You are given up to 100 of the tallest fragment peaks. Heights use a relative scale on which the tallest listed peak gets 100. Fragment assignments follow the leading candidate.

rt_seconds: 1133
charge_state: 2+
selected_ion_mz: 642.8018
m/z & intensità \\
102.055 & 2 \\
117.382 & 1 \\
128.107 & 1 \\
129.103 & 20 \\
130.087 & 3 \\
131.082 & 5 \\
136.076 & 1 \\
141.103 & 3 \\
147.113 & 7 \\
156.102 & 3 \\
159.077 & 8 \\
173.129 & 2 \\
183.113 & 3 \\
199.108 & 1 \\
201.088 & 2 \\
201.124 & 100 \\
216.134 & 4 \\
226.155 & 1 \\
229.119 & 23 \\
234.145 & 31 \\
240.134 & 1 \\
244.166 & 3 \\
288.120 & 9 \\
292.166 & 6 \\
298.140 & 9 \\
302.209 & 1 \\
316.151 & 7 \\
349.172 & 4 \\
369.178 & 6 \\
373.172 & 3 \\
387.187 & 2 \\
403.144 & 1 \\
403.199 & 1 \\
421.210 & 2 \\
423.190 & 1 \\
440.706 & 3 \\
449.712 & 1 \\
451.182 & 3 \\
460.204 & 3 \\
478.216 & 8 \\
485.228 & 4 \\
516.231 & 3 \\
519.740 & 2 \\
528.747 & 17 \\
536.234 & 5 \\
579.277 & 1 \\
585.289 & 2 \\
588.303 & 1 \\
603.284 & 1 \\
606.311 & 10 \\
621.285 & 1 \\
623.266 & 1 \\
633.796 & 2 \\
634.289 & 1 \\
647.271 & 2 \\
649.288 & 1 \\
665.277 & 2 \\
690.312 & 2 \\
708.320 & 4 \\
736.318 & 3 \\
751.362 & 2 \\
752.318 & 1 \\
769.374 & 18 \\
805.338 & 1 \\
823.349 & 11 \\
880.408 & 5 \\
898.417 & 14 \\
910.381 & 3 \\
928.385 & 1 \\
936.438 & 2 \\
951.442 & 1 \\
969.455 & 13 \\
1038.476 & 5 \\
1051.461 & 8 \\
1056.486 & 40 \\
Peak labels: imm(E) (102.06), y1-H2O (129.10), y1-NH3 (130.09), int SA-CO (131.08), imm(Y) (136.08), y1 (147.11), int SA (159.08), int AE (201.09), a2 (201.12), y2-H2O (216.13), b2 (229.12), y2 (234.15), int SAE (288.12), int YK (292.17), b3-H2O (298.14), b3 (316.15), y3 (349.17), b4-H2O (369.18), int KED (373.17), b4 (387.19), int EYK-H2O (403.20), int EYK (421.21), y7-H2O 2+ (440.71), y7 2+ (449.71), int SAEY (451.18), y4-H2O (460.20), y4 (478.22), y8 2+ (485.23), b5 (516.23), y9-H2O 2+ (519.74), y9 2+ (528.75), int YKED (536.23), y10 2+ (585.29), y5-H2O (588.30), y5 (606.31), prec-H2O 2+ (633.80), prec-NH3 2+ (634.29), y6-H2O (751.36), y6 (769.37), y7-H2O (880.41), y7 (898.42), b8 (936.44), y8-H2O (951.44), y8 (969.46), y9-H2O (1038.48), b9 (1051.46), y9 (1056.49)
ID: DISAEYKEDSK (99%)
Formula: C54H85N13O23; Calculated mass: 1283.5881 Da; Bonds covered: 10 of 10; Observed mass: 1283.589 Da

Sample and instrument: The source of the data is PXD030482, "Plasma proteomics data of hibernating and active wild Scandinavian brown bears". Biological source: Ursus arctos arctos. Sample conditions: material: blood plasma (EDTA); extract: 50K MWCO filter permeate. Peptides were generated by digestion with trypsin. Spectra from Q Exactive HF, fragmentation method HCD.